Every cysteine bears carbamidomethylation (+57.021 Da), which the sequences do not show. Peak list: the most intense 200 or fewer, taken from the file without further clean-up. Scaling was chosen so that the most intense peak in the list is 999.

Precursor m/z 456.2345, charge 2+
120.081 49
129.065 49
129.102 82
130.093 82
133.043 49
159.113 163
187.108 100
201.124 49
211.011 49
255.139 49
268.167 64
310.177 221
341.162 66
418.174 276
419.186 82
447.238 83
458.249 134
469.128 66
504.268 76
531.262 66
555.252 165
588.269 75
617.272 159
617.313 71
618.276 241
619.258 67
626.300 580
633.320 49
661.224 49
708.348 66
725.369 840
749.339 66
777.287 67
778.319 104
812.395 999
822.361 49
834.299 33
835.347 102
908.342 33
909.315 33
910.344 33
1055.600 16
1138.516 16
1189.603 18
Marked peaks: 129.102 -> y1-H2O; 159.113 -> a2; 187.108 -> b2; 268.167 -> b3-H2O; 310.177 -> y2; 447.238 -> precursor-H2O++; 626.300 -> y5; 708.348 -> y6-NH3; 725.369 -> y6; 812.395 -> y7
Putative peptide: VSVANMYK
Conf.: very strong, 99%
Modified residues: none
Formula: C40H66N10O12S
Calculated monoisotopic mass: 910.4582 Da
Precursor mass error: -4.2 ppm
Matched intensity: 55%
Bond coverage: 4 of 7
Observed mass: 910.454 Da

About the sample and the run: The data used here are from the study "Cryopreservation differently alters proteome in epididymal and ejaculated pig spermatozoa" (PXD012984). Biological source: Sus scrofa domesticus. Sperm pellets extracted in urea/thiourea/CHAPS buffer, cleaned by 1D SDS-PAGE, in-gel trypsin digestion; nanoLC C18 180 min gradient on TripleTOF 5600, data-dependent acquisition for the spectral library and SWATH for quantification. Conditions of this sample: material: spermatozoa. The proteins underwent trypsin digestion. The experiment used TripleTOF 5600 as its mass spectrometer.